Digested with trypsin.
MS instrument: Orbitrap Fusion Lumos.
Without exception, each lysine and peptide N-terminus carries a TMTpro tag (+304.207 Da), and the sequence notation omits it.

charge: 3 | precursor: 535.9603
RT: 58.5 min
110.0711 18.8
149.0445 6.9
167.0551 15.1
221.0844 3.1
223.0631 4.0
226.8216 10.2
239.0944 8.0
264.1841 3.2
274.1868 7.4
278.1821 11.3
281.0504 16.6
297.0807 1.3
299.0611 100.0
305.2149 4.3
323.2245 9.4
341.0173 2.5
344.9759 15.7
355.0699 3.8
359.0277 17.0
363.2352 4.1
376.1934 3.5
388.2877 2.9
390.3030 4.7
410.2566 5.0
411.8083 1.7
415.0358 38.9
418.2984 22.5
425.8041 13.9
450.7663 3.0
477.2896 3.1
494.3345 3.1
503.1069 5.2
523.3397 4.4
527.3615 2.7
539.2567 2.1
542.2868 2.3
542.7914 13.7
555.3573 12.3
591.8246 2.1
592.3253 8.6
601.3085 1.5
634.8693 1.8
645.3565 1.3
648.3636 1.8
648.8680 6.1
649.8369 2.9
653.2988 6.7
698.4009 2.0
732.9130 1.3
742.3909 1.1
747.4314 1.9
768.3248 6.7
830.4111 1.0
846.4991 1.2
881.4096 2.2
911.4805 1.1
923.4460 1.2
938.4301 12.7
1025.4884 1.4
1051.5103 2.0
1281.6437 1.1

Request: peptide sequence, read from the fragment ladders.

The uncharged mass of the precursor at m/z 535.9603 (3+) is 1604.859 Da.

Stepping through the y ions from the C-terminus, beginning from water plus a proton (19.018):
y 376.1934: +357.1756 = a stretch that the mass alone does not identify
y 539.2567: +163.0633 = Y
y 653.2988: +114.0421 = N
y 768.3248: +115.0260 = D
y 881.4096: +113.0848 = L/I
y 938.4301: +57.0205 = G
y 1051.5103: +113.0802 = L/I
Subtracting the last y ion from MH+: 554.36 = a gap consistent with H + L/I, after taking off the terminal +304.21

b series, read from the N-terminus, starting from a proton (1.007):
b1 418.2984: +417.2911 = L/I with the terminal +304.21
b2 555.3573: +137.0589 = H

Combined: LHLGLDNY[357.1756]. These steps give only the mass of each gap. Read L as L or I.

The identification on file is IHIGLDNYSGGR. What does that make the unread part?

357.1756: SGGR, 357.176 by calculation
Total: 1604.860 Da calculated, 1604.859 Da from the precursor.

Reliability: 99%
Peak annotations:
| m/z | ion |
|---|---|
| 110.0711 | Imm-H |
| 278.1821 | b2++ |
| 305.2149 | tag ion |
| 363.2352 | b4++ |
| 376.1934 | y4 |
| 390.3030 | a1 |
| 418.2984 | b1 |
| 477.2896 | b6++ |
| 527.3615 | a2 |
| 539.2567 | y5 |
| 555.3573 | b2 |
| 653.2988 | y6 |
| 768.3248 | y7 |
| 881.4096 | y8 |
| 938.4301 | y9 |
| 1051.5103 | y10 |